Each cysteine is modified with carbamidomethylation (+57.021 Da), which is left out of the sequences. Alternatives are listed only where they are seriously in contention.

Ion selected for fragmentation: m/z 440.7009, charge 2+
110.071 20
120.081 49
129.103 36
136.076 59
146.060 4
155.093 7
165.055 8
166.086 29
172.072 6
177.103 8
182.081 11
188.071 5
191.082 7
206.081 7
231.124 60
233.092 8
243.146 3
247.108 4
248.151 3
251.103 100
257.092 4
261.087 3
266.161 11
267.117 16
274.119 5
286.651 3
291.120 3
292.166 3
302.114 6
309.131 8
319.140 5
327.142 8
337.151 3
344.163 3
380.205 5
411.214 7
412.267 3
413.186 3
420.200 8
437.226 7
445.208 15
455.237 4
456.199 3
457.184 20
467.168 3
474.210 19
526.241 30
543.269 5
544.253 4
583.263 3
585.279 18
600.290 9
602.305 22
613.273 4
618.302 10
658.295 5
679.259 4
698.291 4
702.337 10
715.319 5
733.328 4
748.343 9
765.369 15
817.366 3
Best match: DYKHNGF
Posterior probability: 99%
Next best: none
Formula: C40H53N11O12 | Error: -0.3 ppm | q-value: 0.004 | Precursor neutral mass: 879.387 Da | Residues whose order the peaks leave open: none
Explained peaks: Imm-H at 110.071, Imm-F at 120.081, Imm-Y at 136.076, y(1)+ at 166.086, int(NG) at 172.072, a(2)+ at 251.103, b(2)-H2O+ at 261.087, int(KH) at 266.161, int(YK) at 292.166, int(HNG) at 309.131, y(3)-H2O+ at 319.140, y(3)+ at 337.151, int(KHN) at 380.205, int(KHNG) at 437.226, y(4)-H2O+ at 456.199, y(4)-NH3+ at 457.184, y(4)+ at 474.210, b(4)-H2O+ at 526.241, int(YKHN) at 543.269, b(4)+ at 544.253, y(5)-NH3+ at 585.279, y(5)+ at 602.305, b(5)+ at 658.295, b(6)-NH3+ at 698.291, b(6)+ at 715.319, y(6)-NH3+ at 748.343, y(6)+ at 765.369

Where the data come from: Taxon: Caenorhabditis elegans. Recorded for this sample: strain: syp-4::ha(ie29); gfp::cosa-1(meIs8); genotype: HA-tagged SYP-4, GFP-tagged COSA-1; material: meiotic nuclei from germline; time: young adult (48 hours after L1); medium: peptone-enriched nematode growth medium with E. coli OP50; treatment: bait: anti-HA antibody (SYP-4::HA); extract: anti-HA immunoprecipitation, in-gel digestion. The proteins were cleaved with chymotrypsin.